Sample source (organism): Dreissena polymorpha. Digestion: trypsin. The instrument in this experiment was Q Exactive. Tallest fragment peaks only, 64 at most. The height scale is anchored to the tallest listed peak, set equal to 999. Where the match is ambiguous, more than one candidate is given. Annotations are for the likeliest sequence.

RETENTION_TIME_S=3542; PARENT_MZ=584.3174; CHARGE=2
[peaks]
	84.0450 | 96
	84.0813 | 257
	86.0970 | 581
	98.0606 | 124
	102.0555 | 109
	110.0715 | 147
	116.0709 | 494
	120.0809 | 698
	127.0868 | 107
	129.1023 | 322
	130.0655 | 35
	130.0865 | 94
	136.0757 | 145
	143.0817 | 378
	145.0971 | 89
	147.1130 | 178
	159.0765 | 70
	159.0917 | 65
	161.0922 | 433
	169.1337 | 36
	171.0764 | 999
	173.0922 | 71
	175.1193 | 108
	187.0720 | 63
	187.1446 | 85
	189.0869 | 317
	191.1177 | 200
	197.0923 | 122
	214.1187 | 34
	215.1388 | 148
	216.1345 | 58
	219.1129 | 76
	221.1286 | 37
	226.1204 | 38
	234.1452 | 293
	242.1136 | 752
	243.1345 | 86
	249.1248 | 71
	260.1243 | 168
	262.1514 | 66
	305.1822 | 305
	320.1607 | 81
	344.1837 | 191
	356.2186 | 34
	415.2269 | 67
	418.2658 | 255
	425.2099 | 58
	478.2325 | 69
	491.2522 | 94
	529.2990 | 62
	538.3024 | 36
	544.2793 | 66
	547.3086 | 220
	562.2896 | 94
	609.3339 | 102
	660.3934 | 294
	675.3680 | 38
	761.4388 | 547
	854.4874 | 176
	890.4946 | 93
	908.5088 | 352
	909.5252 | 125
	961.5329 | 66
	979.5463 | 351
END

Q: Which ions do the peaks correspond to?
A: 147.1130: y_1 +K, 234.1452: y_2 +S, 305.1822: y_3 +A, 418.2658: y_4 +I, 547.3086: y_5 +E, 660.3934: y_6 +L, 761.4388: y_7 +T, 908.5088: y_8 +F, 979.5463: y_9 +A, 189.0869: b_2 +ST, 260.1243: b_3 +A, 129.1023: y_1-H2O, 130.0865: y_1-NH3, 216.1345: y_2-H2O, 529.2990: y_5-H2O, 890.4946: y_8-H2O, 961.5329: y_9-H2O, 171.0764: b_2-H2O, 242.1136: b_3-H2O, 161.0922: a_2, 145.0971: internal-TA-CO, 159.0765: internal-AS, 173.0922: internal-TA, 187.1446: internal-TL-CO, 191.1177: internal-AF-CO, 215.1388: internal-TL, 219.1129: internal-AF, 221.1286: internal-FT-CO, 243.1345: internal-LE, 249.1248: internal-FT, 320.1607: internal-TAF, 344.1837: internal-TLE, 356.2186: internal-LEI, 491.2522: internal-FTLE, 84.0450: immonium E-H2O, 84.0813: immonium K-NH3, 86.0970: immonium L/I, 102.0555: immonium E, 120.0809: immonium F

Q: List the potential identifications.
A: STAFTLEIASK
Estimated probability: 99%

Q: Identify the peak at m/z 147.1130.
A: The peak at m/z 147.1130 is assigned to y_1, which represents the last residue (K), charge 1+.

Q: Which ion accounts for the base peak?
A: The peak at m/z 171.0764 belongs to b_2-H2O, i.e. the first 2 residues (ST), charge 1+ after loss of water.